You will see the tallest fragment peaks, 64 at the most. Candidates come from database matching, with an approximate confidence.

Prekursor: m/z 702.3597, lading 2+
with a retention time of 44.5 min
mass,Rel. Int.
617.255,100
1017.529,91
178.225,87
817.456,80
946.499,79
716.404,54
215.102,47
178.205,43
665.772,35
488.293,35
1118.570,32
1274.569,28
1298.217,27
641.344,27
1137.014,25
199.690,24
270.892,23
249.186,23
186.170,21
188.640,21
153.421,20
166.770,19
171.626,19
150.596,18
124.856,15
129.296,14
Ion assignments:
  488.293 y3
  716.404 y5
  817.456 y6
  946.499 y7
  1017.529 y8
  1118.570 y9
  215.102 b2
Proposed sequence: VDATAETDLAK(gg)R
Reliability: 99%
Chemical formula: C57H98N18O23
Error: -0.3 ppm
Bonds covered: 7 of 11
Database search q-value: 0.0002
Source protein: Protein disulfide-isomerase A4 (PDIA4, P13667)
Organism: Homo sapiens

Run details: The sample originates from Homo sapiens. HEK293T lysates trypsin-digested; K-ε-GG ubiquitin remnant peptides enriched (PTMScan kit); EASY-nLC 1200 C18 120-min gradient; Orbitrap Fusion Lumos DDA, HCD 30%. Recorded for this sample: strain: HEK293T; material: cells; genotype: mysterin RING finger and RZ finger mutant (H4014N/H4509A) overexpression; extract: K-ε-GG ubiquitin remnant peptide enrichment. Proteins were subjected to digestion with trypsin. Instrument used: Orbitrap Fusion Lumos. Fragmentation used: HCD.